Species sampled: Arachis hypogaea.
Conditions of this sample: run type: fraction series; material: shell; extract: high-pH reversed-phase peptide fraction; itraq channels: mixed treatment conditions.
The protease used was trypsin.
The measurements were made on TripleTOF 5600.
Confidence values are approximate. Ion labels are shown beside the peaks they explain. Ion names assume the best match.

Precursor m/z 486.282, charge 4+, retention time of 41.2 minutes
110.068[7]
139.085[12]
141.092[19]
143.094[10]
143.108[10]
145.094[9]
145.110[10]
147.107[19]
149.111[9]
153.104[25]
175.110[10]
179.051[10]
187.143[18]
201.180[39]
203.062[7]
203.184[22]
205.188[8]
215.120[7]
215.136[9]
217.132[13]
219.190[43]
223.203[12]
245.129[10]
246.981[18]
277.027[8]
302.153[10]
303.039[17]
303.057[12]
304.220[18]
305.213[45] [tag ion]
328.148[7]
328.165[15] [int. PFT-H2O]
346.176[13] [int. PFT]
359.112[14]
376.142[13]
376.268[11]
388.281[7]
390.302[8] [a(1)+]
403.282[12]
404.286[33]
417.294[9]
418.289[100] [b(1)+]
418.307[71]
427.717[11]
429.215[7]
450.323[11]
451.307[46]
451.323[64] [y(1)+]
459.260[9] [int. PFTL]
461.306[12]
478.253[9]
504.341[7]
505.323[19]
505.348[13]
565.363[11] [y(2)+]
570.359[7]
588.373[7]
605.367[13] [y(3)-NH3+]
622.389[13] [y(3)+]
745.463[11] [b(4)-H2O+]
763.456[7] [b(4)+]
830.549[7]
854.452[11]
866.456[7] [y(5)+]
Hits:
1. [+304.2054]-LPFTLLSDEGNK[+304.2054]: almost certain, 99%
Modifications: an iTRAQ 8-plex tag on the N-terminus and an iTRAQ 8-plex tag on K12; Theoretical neutral mass: 1941.1033 Da; Matched intensity: 29%; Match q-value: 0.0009; Precursor neutral mass: 1941.099 Da